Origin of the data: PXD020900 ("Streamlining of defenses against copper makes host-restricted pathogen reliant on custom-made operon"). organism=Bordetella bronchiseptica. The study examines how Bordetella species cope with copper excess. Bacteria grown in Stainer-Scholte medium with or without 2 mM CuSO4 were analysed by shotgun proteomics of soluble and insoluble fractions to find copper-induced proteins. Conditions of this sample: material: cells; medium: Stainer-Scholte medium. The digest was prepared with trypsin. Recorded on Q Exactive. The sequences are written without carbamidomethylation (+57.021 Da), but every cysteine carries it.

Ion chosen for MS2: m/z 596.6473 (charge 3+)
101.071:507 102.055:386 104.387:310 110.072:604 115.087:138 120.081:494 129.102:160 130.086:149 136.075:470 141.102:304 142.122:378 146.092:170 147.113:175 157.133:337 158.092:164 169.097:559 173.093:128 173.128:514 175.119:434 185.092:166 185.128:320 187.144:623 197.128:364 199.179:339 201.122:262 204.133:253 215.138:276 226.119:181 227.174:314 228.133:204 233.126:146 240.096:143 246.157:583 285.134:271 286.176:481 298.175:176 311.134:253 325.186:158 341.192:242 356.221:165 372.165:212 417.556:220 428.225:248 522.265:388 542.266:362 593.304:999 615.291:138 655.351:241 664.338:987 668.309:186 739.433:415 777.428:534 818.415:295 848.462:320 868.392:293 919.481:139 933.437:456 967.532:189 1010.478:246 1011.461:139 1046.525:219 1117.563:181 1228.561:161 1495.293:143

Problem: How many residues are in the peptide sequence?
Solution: Residue count: 16.

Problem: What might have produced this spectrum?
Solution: ITTVQQAIDYINSHGK
Confidence in the match: 99%
Alternative assignments: -

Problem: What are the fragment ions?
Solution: a2 187.144 | Imm-H 110.072 | Imm-Q 101.071 | Imm-Y 136.075 | y8 933.437 | b2-H2O 197.128 | y5 542.266 | y7 818.415 | b2 215.138 | y2 204.133 | y4 428.225 | y3 341.192 | y6 655.351 | y9 1046.525 | y10 1117.563 | b3-H2O 298.175 | y1 147.113 | y1-H2O 129.102 | y1-NH3 130.086
Further peaks fit a co-eluting peptide: FHSPQAAEAALAAFEAR [z=3] - y1 175.119 | y2 246.157 | b2 285.134 | b3 372.165 | y4 522.265 | y5 593.304 | y6 664.338 | b6 668.309 | y7 777.428 | y8 848.462 | b8 868.392